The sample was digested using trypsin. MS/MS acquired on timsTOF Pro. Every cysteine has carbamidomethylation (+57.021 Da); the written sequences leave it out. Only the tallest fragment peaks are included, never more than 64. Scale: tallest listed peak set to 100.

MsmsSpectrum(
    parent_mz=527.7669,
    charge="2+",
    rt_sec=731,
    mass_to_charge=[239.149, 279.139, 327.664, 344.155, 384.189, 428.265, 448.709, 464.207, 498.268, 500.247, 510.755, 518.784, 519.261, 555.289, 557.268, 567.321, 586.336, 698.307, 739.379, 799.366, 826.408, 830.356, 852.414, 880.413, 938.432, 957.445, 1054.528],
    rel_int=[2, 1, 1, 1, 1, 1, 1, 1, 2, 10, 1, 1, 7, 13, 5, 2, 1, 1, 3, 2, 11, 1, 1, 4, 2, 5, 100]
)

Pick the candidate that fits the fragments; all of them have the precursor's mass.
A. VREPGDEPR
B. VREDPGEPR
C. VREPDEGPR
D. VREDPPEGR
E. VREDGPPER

Answer: E
b and y ions with a match: 3 for A, 5 for B, 2 for C, 4 for D and 8 for E.

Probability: 99%
Interpreted peaks: precursor = 1054.528; y5 = 555.289; b4 = 500.247; b5 = 557.268; b8 = 880.413; y8-NH3 = 938.432; y7 = 799.366; y4 = 498.268; b2-NH3 = 239.149; b5 2+ = 279.139; b6 2+ = 327.664; y3-NH3 = 384.189